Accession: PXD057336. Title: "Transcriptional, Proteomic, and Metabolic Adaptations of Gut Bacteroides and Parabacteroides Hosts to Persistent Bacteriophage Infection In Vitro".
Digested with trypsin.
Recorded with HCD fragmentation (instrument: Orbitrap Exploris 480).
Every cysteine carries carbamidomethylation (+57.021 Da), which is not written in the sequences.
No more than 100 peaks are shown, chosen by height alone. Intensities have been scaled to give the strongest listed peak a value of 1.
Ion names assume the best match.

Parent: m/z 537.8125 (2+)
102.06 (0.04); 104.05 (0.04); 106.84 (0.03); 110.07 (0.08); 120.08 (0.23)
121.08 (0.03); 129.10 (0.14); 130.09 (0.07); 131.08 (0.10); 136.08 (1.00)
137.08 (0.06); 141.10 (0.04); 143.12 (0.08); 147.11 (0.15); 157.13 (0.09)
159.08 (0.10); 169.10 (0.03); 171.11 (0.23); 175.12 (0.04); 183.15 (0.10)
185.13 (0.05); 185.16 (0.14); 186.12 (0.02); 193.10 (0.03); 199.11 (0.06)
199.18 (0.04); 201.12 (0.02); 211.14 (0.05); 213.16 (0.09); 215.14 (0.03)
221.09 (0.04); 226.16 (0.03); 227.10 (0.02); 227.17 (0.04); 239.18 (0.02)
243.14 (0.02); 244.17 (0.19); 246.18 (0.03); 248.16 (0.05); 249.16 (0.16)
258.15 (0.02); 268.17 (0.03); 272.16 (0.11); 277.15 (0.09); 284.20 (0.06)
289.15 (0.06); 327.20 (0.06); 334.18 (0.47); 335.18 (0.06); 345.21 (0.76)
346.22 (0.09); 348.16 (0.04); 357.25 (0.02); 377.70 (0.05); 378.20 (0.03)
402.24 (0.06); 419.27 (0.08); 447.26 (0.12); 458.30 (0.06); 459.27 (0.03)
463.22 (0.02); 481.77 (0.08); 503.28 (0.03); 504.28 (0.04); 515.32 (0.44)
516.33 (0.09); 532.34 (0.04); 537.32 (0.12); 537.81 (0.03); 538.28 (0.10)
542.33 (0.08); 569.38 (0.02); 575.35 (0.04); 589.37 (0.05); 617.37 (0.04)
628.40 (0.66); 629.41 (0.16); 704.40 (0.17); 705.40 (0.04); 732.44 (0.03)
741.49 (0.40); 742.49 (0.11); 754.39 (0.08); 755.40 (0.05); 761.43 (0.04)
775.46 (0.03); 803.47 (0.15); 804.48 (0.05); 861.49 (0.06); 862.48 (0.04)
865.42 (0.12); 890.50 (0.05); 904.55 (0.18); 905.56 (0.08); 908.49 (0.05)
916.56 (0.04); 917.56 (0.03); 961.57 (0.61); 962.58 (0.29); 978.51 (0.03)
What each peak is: {"147.11": "y1 +K", "244.17": "y2 +P", "357.25": "y3 +L", "575.35": "y5 +AF", "704.40": "y6 +E", "803.47": "y7 +V", "402.24": "y7^2+", "916.56": "y8 +L", "159.08": "b2 +SA", "272.16": "b3 +L", "129.10": "y1-H2O", "130.09": "y1-NH3", "226.16": "y2-H2O", "131.08": "a2", "102.06": "E immonium", "120.08": "F immonium", "121.08": "F immonium isotope", "705.40": "y6 isotope", "804.48": "y7 isotope", "917.56": "y8 isotope"}
Leading candidate: SALVEAFLPK (90%)
Modified residues: none | Calculated mass: 1073.6121 Da | Mass error: -1.5 ppm | Explained intensity: 16% | Measured neutral mass: 1073.610 Da | Stretches of unproven order: S1-A2, A6-F7
Probable co-eluting peptide: IGYLLGLPTK, 2+, precursor 537.83. Ions: b2 171.11, y2 248.16, b3 334.18, y3 345.21, b4 447.26, y4 458.30, y5 515.32, b6 617.37, y6 628.40, y7 741.49, y8 904.55, y9 961.57